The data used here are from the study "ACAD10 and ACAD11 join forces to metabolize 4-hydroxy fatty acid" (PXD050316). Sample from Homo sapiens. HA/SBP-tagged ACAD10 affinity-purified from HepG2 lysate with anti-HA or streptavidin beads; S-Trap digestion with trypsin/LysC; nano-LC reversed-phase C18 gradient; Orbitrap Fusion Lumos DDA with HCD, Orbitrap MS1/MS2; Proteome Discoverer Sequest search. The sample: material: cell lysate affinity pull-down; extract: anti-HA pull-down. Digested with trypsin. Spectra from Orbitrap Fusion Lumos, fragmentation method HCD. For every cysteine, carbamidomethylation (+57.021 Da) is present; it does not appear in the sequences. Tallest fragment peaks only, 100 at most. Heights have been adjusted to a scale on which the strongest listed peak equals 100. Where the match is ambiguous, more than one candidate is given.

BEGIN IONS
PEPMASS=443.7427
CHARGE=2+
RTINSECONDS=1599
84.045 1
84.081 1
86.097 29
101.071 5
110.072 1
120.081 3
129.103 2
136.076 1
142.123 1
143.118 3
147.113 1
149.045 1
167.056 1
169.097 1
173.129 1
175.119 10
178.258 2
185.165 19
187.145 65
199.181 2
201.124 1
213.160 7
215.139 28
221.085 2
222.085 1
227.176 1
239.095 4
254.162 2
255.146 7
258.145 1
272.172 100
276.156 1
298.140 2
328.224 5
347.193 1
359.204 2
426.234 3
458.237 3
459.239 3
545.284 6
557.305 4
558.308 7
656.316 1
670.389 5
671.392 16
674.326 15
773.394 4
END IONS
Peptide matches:
  IVEWSPR	0.99
Modifications: none; Formula: C41H63N11O11; Calculated mass: 885.4709 Da; Mass error: -0.0 ppm; Explained intensity: 53%; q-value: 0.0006; Organism: Homo sapiens; Peptide ends: one end was not made by the enzyme
Matched peaks: 175.12 = y1 | 272.17 = y2 | 359.20 = y3 | 545.28 = y4 | 674.33 = y5 | 773.39 = y6 | 213.16 = b2 | 254.16 = y2-H2O | 255.15 = y2-NH3 | 656.32 = y5-H2O | 185.17 = a2 | 84.05 = imm. E-H2O | 86.10 = imm. L/I